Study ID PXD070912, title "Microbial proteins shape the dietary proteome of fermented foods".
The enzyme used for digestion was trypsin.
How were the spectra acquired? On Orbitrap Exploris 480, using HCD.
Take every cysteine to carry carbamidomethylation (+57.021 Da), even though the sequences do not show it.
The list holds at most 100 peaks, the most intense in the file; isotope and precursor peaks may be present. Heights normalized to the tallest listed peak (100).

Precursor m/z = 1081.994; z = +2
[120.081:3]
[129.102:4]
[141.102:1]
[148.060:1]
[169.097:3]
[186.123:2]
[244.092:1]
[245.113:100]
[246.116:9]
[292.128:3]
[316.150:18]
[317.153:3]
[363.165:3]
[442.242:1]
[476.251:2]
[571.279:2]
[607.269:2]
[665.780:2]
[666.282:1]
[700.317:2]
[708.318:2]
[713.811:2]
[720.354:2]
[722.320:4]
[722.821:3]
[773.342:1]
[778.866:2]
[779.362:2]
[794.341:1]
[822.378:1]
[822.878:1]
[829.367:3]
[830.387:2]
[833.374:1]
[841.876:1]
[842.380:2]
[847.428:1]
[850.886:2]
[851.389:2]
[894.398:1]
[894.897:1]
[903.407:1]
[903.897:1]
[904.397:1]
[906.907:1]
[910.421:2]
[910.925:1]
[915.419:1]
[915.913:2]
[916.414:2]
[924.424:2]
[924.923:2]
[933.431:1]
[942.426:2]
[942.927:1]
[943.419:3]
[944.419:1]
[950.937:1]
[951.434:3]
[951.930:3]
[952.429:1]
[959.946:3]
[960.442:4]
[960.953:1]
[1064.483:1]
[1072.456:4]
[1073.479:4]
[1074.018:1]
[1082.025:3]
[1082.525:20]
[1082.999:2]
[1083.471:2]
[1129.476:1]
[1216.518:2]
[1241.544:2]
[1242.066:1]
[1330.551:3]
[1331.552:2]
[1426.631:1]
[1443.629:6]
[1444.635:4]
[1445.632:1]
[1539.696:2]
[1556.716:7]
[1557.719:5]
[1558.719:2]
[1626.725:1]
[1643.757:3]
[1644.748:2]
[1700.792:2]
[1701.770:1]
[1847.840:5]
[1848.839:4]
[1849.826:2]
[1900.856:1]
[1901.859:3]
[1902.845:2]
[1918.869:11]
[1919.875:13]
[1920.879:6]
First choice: GKQQEEENEGSNILSGFAPE
P(correct): 98%
Molecular formula: C90H139N25O37 | Calculated mass: 2161.9764 Da | Explained intensity: 81% | Neutral mass: 2161.973 Da | Specificity: one end was not made by the enzyme | Residues the ladder does not order: G1-K2
Labelled peaks: 120.08 (F immonium) | 148.06 (y1) | 169.10 (b2-NH3) | 186.12 (b2) | 244.09 (internal-EN) | 245.11 (y2) | 246.12 (y2 13C) | 292.13 (internal-SGF) | 316.15 (y3) | 317.15 (y3 13C) | 363.17 (internal-SGFA) | 442.24 (b4) | 571.28 (b5) | 607.27 (y6) | 665.78 (b12^2) | 666.28 (b12^2 13C) | 700.32 (b6) | 713.81 (b13-NH3^2) | 720.35 (y7) | 722.32 (b13^2) | 722.82 (b13^2 13C) | 778.87 (b14^2) | 779.36 (b14^2 13C) | 822.38 (b15^2) | 822.88 (b15^2 13C) | 829.37 (b7) | 841.88 (b16-H2O^2) | 842.38 (b16-NH3^2) | 850.89 (b16^2) | 851.39 (b16^2 13C) | 915.42 (b17-H2O^2) | 915.91 (b17-NH3^2) | 916.41 (b17-NH3^2 13C) | 924.42 (b17^2) | 924.92 (b17^2 13C) | 943.42 (b8) | 944.42 (b8 13C) | 950.94 (b18-H2O^2) | 951.43 (b18-NH3^2) | 951.93 (b18-NH3^2 13C) | 952.43 (b18-NH3^2 13C2) | 959.95 (b18^2) | 960.44 (b18^2 13C) | 1072.46 (b9) | 1073.48 (precursor-NH3^2) | 1129.48 (b10) | 1216.52 (b11) | 1330.55 (b12) | 1331.55 (b12 13C) | 1426.63 (b13-NH3) | 1443.63 (b13) | 1444.64 (b13 13C) | 1445.63 (b13 13C2) | 1539.70 (b14-NH3) | 1556.72 (b14) | 1557.72 (b14 13C) | 1558.72 (b14 13C2) | 1626.73 (b15-NH3) | 1643.76 (b15) | 1644.75 (b15 13C) | 1700.79 (b16) | 1847.84 (b17) | 1848.84 (b17 13C) | 1900.86 (b18-H2O) | 1901.86 (b18-NH3) | 1918.87 (b18) | 1919.88 (b18 13C) | 1920.88 (b18 13C2)